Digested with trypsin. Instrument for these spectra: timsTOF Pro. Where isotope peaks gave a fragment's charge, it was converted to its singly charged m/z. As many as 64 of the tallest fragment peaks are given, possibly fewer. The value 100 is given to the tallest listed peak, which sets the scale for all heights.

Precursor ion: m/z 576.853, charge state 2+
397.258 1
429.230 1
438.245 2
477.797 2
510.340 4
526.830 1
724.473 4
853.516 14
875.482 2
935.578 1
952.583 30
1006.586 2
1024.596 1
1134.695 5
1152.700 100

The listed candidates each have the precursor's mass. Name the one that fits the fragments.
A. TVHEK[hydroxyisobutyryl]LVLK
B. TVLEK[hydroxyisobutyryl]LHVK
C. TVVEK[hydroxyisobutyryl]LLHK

Final answer: C, TVVEK[hydroxyisobutyryl]LLHK. In terms of matched b and y ions, the counts are 2 for A, 2 for B and 7 for C.

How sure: 90%
Fragment assignments:
ion	m/z
parent	1152.70
y7	952.58
y6	853.52
y5	724.47
y4	510.34
b8	1006.59
b4	429.23
y3	397.26